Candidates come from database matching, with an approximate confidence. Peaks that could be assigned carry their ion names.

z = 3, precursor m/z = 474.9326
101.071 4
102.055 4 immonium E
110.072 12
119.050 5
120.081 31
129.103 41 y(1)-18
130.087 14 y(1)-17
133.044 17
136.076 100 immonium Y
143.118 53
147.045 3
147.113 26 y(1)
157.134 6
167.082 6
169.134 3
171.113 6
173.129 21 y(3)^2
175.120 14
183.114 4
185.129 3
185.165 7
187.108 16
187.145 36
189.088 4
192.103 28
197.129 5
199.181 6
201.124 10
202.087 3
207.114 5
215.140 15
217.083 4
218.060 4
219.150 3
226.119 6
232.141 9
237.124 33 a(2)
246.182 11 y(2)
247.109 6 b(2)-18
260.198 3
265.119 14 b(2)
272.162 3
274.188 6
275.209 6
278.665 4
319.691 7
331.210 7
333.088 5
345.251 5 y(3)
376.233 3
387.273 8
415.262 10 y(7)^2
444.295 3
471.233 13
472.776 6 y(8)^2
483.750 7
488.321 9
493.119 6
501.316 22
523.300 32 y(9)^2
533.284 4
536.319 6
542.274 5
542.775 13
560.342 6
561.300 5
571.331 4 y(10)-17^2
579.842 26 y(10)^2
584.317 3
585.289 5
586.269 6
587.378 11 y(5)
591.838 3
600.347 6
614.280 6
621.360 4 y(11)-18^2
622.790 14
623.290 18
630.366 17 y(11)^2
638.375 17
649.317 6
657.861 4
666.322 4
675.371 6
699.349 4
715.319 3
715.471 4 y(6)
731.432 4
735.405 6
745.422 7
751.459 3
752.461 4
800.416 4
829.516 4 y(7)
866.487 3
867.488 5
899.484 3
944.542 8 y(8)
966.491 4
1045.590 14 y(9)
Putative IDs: {"YTITDNKIEVVK": 0.99}
Modifications: none | Error: -0.4 ppm | Bonds covered: 10 of 11 | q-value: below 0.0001 | Observed mass: 1421.776 Da | Stretches of unproven order: I8-E9

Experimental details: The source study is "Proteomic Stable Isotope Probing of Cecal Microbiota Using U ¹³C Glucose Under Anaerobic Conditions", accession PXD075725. Sample conditions: organism: mouse cecal microbiota; treatment: 100% U-13C glucose labelling; medium: deoxygenated M9 medium with 0.3 g/L sodium thioglycolate; setting: anaerobic incubation. The peptides result from digestion with trypsin. Measured on Orbitrap Fusion Lumos (HCD).